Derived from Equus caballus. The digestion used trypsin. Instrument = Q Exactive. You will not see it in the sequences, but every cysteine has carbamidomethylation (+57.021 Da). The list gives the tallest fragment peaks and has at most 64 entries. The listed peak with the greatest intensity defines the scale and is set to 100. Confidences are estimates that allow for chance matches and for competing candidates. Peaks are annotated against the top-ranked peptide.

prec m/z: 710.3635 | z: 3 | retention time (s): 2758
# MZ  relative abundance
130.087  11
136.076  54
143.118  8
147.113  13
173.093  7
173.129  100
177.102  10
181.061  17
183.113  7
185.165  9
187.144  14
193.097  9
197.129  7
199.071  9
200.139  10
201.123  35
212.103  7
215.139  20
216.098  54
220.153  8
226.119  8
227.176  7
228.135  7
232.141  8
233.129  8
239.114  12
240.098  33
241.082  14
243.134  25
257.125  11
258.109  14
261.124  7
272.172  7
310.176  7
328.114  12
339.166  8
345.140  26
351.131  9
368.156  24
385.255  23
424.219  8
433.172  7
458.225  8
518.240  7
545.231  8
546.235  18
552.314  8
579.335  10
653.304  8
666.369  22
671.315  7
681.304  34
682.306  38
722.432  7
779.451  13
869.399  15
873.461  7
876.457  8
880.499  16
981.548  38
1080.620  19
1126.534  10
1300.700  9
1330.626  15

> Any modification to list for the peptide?
Modifications to report: none.

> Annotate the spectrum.
385.255	y3
579.335	y5
666.369	y6
779.451	y7
880.499	y8
981.548	y9
1080.620	y10
1300.700	y12
216.098	b2
345.140	b3
458.225	b4
199.071	b2-NH3
328.114	b3-NH3
136.076	imm. Y

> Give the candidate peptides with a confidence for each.
SQELLEEGYVTTLSGHPLR, 90%

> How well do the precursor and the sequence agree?
The mass error is -5.3 ppm, as the calculated m/z is 710.3673.

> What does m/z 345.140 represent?
It is b3 at m/z 345.140: the first 3 residues (SQE), charge 1+.

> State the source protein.
Stabilin-1 (STAB1, A0A9L0RZV9), residues 1656 to 1674.